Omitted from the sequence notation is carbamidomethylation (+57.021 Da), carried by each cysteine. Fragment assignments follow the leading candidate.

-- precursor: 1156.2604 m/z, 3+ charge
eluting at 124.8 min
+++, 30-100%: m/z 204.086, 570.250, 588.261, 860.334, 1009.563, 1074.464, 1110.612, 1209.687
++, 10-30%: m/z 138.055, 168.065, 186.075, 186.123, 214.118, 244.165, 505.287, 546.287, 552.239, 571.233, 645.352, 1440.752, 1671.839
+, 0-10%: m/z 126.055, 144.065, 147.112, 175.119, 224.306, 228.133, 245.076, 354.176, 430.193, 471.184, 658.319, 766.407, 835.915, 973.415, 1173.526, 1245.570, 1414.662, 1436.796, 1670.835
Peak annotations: y1 +K (147.11), y2 +P (244.17), y5 +SSQ (546.29), y6 +V (645.35), y10 (1009.56), y10(2+) (505.29), y11 +T (1110.61), y12 +V (1209.69), y14 +NL (1436.80), b2 +NV (214.12), b4 +SE (430.19), b6 +SA (588.26), b12 (1245.57), b6-18 (570.25), b6-17 (571.23), a2 (186.12), int(NL) (228.13), int(PPSFQT) (658.32)
Suggested sequence: NVSESAPPSFQTPVNTVSSTNLVTPPAVVSSQPK - probable, 90%
Modified residues: none; Monoisotopic mass: 3465.7627 Da; Matched intensity: 56%; Cleavages seen: 12 of 33; Precursor neutral mass: 3465.759 Da

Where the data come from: The analysed material came from Homo sapiens. The sample: method: strong cation exchange fractionation; extract: strong cation exchange peptide fraction; fraction: SCX fraction 2. The digestion used trypsin. Ion dissociation was performed by HCD.